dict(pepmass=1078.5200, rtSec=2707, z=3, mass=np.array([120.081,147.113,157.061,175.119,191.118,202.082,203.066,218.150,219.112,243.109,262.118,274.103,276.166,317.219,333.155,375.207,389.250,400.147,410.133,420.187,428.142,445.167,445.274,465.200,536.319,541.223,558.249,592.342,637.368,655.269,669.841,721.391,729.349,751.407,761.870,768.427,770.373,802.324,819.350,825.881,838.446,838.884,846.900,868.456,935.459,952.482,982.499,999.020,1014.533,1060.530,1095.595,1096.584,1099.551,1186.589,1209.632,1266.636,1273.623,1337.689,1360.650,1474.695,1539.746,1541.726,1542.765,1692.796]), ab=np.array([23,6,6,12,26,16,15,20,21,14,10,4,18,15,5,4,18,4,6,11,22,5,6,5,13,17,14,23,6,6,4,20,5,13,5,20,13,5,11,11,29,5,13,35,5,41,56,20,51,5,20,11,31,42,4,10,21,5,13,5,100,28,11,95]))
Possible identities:
#1 [+42.0106]-VKEPTSHDNKDIC[+57.0215]KSDAGNLNFEFQVAK	0.90
Mods: acetylation on the N-terminus and carbamidomethylation on C13 | Chemical formula: C139H217N39O48S | Calculated monoisotopic mass: 3232.5459 Da | Mass error: -2.4 ppm | Share of listed intensity explained: 35% | Bond coverage: 13 of 27 | Source protein: E3 SUMO-protein ligase RanBP2 (RANBP2, P49792) | Residues: 1323-1350 | Organism: Homo sapiens | Precursor neutral mass: 3232.538 Da
Explained peaks: 120.081 (Imm-F), 147.113 (y1), 218.150 (y2), 243.109 (internal AGN), 274.103 (internal SDA), 317.219 (y3), 445.274 (y4), 592.342 (y5), 721.391 (y6), 761.870 (y14-NH3^2), 770.373 (y14^2), 868.456 (y7), 982.499 (y8), 1095.595 (y9), 1209.632 (y10), 1266.636 (y11), 1337.689 (y12), 1360.650 (y24-H2O^2), 1539.746 (y14)

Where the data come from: In terms of species, the sample is from Homo sapiens. The fragmentation method was HCD.